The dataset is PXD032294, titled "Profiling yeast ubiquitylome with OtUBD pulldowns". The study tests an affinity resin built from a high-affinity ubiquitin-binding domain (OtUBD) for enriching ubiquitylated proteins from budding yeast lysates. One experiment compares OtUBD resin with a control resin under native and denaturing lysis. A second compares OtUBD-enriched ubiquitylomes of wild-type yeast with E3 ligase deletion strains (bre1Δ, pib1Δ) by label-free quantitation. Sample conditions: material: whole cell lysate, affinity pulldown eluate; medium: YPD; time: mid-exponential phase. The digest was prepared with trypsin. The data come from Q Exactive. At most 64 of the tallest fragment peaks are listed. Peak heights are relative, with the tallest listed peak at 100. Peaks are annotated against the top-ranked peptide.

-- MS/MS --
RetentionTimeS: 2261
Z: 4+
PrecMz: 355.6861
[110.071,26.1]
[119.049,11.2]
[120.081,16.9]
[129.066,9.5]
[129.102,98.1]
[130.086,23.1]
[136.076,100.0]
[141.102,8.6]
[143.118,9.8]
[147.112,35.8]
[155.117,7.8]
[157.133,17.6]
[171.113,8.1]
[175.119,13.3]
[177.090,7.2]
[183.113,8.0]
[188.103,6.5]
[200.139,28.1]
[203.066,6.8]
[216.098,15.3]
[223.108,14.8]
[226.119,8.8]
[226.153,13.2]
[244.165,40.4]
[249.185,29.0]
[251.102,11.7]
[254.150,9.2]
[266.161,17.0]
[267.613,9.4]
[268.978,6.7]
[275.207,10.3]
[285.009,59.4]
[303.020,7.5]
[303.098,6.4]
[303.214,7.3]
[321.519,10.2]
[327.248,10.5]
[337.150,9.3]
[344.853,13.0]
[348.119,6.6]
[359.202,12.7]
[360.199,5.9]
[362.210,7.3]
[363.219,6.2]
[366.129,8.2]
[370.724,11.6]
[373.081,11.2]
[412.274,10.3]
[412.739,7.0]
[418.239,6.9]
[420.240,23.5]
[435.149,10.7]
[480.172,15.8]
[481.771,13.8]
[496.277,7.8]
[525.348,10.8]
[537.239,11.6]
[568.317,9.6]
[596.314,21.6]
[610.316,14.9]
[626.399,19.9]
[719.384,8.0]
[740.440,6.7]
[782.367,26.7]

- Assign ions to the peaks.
  147.112,y1+ +K
275.207,y2+ +K
525.348,y4+ +LH
626.399,y5+ +T
740.440,y6+ +N
370.724,y6++
251.102,b2+ +YS
366.129,b3+ +D
480.172,b4+ +N
129.102,y1-H2O+
130.086,y1-NH3+
362.210,y6-NH3++
412.739,y7-NH3++
348.119,b3-H2O+
223.108,a2+
110.071,H immonium
136.076,Y immonium

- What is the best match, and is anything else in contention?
  YSDNVTNTLHKK
Confidence: 0.99
Close rivals: none

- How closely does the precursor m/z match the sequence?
  Taking 355.6861 as the calculated m/z, the error equals -0.1 ppm.

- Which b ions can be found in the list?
  b2, b3 and b4.